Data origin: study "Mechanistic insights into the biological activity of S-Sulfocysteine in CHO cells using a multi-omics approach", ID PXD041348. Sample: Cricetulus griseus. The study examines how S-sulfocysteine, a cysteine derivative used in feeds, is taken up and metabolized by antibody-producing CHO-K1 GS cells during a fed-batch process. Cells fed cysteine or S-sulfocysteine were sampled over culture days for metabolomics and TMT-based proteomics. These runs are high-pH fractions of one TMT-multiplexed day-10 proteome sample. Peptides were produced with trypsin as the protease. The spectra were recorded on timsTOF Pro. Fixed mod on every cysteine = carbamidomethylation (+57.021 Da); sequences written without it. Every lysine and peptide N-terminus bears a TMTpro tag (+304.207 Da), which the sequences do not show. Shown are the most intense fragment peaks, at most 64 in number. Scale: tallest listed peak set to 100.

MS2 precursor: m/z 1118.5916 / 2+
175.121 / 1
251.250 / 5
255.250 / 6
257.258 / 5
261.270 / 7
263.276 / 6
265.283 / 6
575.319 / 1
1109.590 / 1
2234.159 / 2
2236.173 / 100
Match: VQDLTAGAQGSLTDIGTER
Assignment confidence: tentative
Other contenders: -
Precursor neutral mass: 2235.169 Da
Ions assigned:
175.121,y(1)
575.319,y(5)
1109.590,parent-H2O++
2236.173,parent